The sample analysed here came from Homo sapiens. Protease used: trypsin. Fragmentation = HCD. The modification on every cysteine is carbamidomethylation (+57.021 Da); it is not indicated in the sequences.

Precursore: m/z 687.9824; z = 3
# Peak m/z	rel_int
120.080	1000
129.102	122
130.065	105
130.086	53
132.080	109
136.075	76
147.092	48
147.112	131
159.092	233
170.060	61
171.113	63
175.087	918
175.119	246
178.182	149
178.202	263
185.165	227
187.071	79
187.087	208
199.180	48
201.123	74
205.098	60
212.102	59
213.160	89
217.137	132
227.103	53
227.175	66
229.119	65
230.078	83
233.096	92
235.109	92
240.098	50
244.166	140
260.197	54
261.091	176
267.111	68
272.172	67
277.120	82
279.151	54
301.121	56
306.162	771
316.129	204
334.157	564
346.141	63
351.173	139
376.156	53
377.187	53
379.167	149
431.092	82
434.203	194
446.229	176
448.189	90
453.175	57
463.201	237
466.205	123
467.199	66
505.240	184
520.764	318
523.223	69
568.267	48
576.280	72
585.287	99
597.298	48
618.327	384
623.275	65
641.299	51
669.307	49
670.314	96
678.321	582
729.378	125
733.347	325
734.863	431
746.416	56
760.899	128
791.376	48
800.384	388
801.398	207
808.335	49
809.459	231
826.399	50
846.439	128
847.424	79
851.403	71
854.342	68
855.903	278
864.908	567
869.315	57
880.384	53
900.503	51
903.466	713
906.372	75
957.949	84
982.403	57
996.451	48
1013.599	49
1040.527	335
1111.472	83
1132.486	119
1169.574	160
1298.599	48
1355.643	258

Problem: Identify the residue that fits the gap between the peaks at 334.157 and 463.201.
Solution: Gap: 129.044 | Match: glutamate (E) | Residue mass: 129.043

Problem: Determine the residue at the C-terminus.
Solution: Arginine, i.e. R.

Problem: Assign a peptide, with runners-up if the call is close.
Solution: FWEMIGEEHGIDLAGSDR, 99%

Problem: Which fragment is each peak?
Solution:
175.12: y1
377.19: y3
434.20: y4
505.24: y5
618.33: y6
733.35: y7
846.44: y8
903.47: y9
1040.53: y10
520.76: y10²⁺
1169.57: y11
585.29: y11²⁺
1298.60: y12
1355.64: y13
678.32: y13²⁺
734.86: y14²⁺
800.38: y15²⁺
864.91: y16²⁺
957.95: y17²⁺
334.16: b2
463.20: b3
576.28: y11-H2O²⁺
641.30: y12-NH3²⁺
669.31: y13-H2O²⁺
791.38: y15-H2O²⁺
855.90: y16-H2O²⁺
306.16: a2
171.11: int. IG
201.12: int. ID-CO
229.12: int. ID
233.10: int. EM-CO
261.09: int. EM
267.11: int. EH
453.18: int. GEEH
120.08: Imm-F
159.09: Imm-W

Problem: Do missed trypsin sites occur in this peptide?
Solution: Count: 0.

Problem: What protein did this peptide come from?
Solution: Tubulin beta-1 chain (TUBB1, Q9H4B7), residues 20 to 37.

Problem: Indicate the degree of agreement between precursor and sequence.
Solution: -0.4 ppm, based on a calculated m/z of 687.9827.